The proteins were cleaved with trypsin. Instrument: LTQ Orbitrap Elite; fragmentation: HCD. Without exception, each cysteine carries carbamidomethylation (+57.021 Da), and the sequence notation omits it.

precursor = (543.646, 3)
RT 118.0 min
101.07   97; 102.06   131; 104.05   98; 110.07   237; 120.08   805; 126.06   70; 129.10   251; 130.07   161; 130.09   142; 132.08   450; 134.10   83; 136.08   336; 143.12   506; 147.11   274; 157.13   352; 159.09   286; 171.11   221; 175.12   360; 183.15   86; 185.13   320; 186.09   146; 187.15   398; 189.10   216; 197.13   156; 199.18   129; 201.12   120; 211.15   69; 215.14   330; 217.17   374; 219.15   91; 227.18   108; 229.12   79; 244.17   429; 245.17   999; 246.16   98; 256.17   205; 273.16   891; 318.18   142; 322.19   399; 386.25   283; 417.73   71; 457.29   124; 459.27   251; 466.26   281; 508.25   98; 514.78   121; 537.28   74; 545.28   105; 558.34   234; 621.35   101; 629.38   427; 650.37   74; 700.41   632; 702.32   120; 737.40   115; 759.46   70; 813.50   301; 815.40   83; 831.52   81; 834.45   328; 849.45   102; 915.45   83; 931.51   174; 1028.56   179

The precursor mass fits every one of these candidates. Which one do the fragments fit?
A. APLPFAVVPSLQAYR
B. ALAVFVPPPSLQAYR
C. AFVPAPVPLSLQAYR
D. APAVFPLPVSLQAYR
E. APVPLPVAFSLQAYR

Option: B; peptide: ALAVFVPPPSLQAYR.

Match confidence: very high
What each peak is:
immonium Q: 101.07
immonium F: 120.08
immonium Y: 136.08
a2: 157.13
y1: 175.12
b2: 185.13
b3: 256.17
internal AVF: 318.18
y7²⁺: 417.73
y8²⁺: 466.26
y9²⁺: 514.78
y4: 537.28
y5: 650.37
y6: 737.40
y7: 834.45
y8: 931.51
y9: 1028.56